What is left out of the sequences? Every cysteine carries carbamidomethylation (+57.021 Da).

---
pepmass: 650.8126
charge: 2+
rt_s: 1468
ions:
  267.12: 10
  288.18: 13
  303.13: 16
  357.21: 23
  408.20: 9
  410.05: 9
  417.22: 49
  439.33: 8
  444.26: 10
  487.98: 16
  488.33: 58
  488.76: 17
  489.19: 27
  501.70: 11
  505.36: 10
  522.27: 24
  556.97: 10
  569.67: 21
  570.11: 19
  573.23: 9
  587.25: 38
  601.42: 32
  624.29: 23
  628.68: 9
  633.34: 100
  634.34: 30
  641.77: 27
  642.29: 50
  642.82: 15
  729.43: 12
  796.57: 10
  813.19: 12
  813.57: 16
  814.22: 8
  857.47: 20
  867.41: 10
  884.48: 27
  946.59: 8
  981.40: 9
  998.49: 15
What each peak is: a(3) = 288.18, y(2) = 303.13, y(3) = 417.22, b(4) = 444.26, y(4) = 488.33, y(5) = 601.42, precursor-H2O(2+) = 642.29, y(6) = 729.43, y(7) = 857.47, b(8)-NH3 = 867.41, b(8) = 884.48, b(9)-NH3 = 981.40, b(9) = 998.49
Best hit: ADEQQQLANQR 0.99
Mods: none; Formula: C51H85N19O21; Precursor mass error: -4.7 ppm; Explained intensity: 38%; Bond coverage: 6 of 10; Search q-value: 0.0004; Protein match: Mediator complex subunit 15 KIX domain-containing protein (AB1Y20_007439, A0AB34IXI8); Location: 368-378; Measured neutral mass: 1299.611 Da; Residues whose order the peaks leave open: A1-Q4, Q10-R11

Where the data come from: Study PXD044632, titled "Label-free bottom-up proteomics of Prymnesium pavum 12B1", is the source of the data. The sample is from Prymnesium parvum. The sample: strain: 12B1; material: lyophilized cell pellet; extract: tryptic peptides (urea/SDS lysate). Enzymatic digestion was performed using trypsin. Spectra from Orbitrap Fusion, fragmentation method CID. Fragment m/z values are accurate only to about 0.5.